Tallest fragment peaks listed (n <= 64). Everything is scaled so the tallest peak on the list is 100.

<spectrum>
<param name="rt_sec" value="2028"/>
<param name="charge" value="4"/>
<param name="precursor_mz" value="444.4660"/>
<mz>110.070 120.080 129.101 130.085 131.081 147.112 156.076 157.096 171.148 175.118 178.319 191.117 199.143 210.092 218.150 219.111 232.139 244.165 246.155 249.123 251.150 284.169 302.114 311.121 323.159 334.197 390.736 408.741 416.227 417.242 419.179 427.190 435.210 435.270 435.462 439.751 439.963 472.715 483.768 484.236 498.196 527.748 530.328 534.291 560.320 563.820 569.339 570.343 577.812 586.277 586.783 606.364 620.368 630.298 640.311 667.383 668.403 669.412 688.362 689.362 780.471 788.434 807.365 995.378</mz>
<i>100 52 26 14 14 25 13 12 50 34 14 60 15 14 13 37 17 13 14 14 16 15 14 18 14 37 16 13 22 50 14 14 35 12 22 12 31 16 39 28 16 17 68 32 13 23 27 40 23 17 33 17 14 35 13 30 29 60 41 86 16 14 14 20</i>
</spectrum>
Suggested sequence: GDHHSSSTGELHILER (99%)
Modifications: none
Calculated mass: 1773.8394 Da
Error: -2.5 ppm
Share of listed intensity explained: 32%
Peaks accounted for: 110.070 -> H immonium | 175.118 -> y(1) | 302.114 -> b(6)-H2O++ | 311.121 -> b(6)++ | 334.197 -> y(5)++ | 390.736 -> y(6)++ | 417.242 -> y(3) | 439.963 -> precursor-H2O++++ | 483.768 -> y(8)++ | 498.196 -> b(10)++ | 530.328 -> y(4) | 534.291 -> y(9)++ | 577.812 -> y(10)++ | 667.383 -> y(5) | 780.471 -> y(6) | 995.378 -> b(10)

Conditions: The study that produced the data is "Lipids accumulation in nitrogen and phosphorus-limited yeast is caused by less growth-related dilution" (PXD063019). Organisms in this study: Yarrowia lipolytica and Rhodotorula toruloides. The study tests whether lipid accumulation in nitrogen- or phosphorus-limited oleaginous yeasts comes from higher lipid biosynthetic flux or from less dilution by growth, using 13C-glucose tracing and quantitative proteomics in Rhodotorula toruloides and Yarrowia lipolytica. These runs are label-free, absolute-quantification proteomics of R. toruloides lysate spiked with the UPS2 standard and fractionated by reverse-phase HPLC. Recorded for this sample: strain: IFO0880; material: cells; method: label-free data-dependent acquisition, Orbitrap Fusion Lumos. Protease for the digest: trypsin. Fragmentation | HCD.